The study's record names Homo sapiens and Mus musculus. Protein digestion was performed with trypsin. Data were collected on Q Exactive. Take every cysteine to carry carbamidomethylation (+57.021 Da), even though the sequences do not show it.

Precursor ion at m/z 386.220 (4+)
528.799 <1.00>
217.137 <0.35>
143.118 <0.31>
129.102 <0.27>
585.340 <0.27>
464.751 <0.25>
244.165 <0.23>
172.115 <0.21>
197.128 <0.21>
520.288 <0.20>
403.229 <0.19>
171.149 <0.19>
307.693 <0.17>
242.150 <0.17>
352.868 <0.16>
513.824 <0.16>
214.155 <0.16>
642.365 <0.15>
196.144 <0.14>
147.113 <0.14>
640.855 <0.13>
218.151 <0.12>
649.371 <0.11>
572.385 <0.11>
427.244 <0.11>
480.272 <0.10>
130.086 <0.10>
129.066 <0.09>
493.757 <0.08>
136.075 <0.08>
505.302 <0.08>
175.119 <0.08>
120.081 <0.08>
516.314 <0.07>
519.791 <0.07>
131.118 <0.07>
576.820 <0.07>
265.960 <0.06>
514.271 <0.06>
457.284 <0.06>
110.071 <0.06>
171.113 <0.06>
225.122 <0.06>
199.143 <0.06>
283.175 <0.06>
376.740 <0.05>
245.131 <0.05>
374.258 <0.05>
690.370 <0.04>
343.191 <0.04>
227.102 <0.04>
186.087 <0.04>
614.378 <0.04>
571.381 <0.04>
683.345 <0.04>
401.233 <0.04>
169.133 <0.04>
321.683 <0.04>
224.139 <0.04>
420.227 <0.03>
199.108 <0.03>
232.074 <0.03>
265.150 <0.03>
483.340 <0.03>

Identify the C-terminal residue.
Lysine, i.e. K.

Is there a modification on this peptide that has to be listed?
None to report.

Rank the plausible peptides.
MLQIPNRSLDRAK 0.99

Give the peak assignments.
| m/z | ion |
|---|---|
| 129.102 | y_1-H2O |
| 130.086 | y_1-NH3 |
| 147.113 | y_1 |
| 217.137 | a_2 |
| 218.151 | y_2 |
| 245.131 | b_2 |
| 352.868 | y_9³⁺ |
| 427.244 | b_7²⁺ |
| 480.272 | y_8²⁺ |
| 519.791 | y_9-H2O²⁺ |
| 520.288 | y_9-NH3²⁺ |
| 528.799 | y_9²⁺ |
| 576.820 | y_10-NH3²⁺ |
| 585.340 | y_10²⁺ |
| 640.855 | y_11-NH3²⁺ |
| 649.371 | y_11²⁺ |
| 683.345 | internal PNRSLD |

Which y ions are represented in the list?
y1, y2, y8, y9, y10 and y11.

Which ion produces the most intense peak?
The peak at m/z 528.799 is assigned to y_9²⁺, which represents the last 9 residues (PNRSLDRAK), charge 2+.